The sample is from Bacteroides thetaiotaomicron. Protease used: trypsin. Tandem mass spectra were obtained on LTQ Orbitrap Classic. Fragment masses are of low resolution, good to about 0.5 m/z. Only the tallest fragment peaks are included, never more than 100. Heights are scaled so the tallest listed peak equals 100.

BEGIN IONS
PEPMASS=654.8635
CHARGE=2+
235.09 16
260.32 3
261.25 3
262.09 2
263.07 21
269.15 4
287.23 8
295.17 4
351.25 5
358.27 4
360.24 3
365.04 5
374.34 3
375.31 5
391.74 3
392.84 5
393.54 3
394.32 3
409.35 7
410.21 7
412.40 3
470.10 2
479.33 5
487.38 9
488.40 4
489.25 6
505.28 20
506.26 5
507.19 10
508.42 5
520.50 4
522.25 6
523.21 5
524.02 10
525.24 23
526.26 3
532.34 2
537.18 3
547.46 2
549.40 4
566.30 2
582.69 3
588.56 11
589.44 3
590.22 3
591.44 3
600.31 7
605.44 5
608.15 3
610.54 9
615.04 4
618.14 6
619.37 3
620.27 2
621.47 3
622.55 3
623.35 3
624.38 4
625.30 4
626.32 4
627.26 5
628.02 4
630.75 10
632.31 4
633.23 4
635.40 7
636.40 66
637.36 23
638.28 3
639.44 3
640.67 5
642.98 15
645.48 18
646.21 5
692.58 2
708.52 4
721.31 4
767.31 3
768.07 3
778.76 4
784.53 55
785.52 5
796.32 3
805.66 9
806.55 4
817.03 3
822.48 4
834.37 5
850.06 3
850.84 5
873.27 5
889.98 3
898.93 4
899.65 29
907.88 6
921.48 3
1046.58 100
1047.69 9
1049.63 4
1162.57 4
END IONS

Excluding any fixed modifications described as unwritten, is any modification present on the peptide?
Modifications to report: none.

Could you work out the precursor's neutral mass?
Take the m/z, subtract 1.00728, multiply what remains by 2, and you get 1307.712 Da.

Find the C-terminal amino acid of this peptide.
K = lysine.

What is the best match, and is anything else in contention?
VYFDPVTGGLLK
Match confidence: very strong
Alternatives: n/a

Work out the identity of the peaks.
* 235.09 = a2
* 260.32 = y2
* 263.07 = b2
* 487.38 = y5
* 488.40 = y5 iso1
* 507.19 = b4-H2O
* 524.02 = y10 2+
* 525.24 = b4
* 526.26 = b4 iso1
* 588.56 = y6
* 589.44 = y6 iso1
* 721.31 = b6
* 784.53 = y8
* 785.52 = y8 iso1
* 822.48 = b7
* 899.65 = y9
* 1046.58 = y10
* 1047.69 = y10 iso1
* 1049.63 = b10
* 1162.57 = b11